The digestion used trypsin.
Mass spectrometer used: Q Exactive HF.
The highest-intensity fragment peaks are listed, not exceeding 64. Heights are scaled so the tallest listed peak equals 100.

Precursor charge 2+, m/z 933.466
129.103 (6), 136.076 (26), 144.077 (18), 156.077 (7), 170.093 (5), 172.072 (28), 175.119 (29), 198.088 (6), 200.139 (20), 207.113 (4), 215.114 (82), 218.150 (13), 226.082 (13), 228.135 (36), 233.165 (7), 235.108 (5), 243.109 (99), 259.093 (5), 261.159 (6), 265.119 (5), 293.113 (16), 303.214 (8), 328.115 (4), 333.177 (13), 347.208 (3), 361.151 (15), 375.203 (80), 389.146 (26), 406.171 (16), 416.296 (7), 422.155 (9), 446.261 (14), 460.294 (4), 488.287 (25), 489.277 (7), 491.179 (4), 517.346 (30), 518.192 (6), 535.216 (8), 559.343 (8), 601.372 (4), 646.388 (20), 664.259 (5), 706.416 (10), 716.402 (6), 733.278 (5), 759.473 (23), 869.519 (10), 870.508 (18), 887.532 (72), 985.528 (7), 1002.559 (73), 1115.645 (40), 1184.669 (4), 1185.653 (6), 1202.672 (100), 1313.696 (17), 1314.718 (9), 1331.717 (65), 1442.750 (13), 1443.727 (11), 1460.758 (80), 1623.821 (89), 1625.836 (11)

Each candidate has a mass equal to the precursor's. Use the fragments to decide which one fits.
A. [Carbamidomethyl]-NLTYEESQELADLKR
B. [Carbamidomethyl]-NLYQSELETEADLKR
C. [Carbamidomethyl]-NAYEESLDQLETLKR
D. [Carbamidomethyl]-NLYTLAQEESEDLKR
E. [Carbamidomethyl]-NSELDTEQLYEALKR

Chosen: C ([Carbamidomethyl]-NAYEESLDQLETLKR). Tally of matched b and y ions: 4 for A, 4 for B, 18 for C, 4 for D and 4 for E.

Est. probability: 85%
Peaks accounted for:
1202.672: y10
243.109: b2
1623.821: y13
215.114: a2
1460.758: y12
1002.559: y8
887.532: y7
1331.717: y11
1115.645: y9
517.346: y4
175.119: y1
172.072: b1
389.146: b3-17
136.076: imm(Y)
759.473: y6
646.388: y5
870.508: y7-17
144.077: a1
1313.696: y11-18
406.171: b3
293.113: int(YE)
1442.750: y12-18
226.082: b2-17
1443.727: y12-17
869.519: y7-18
422.155: int(YEE)
535.216: b4
303.214: y2
416.296: y3
985.528: y8-17
518.192: b4-17
1185.653: y10-17
265.119: int(YE-28)
733.278: b6-18
664.259: b5
259.093: int(EE)
235.108: int(AY)
1184.669: y10-18
207.113: int(AY-28)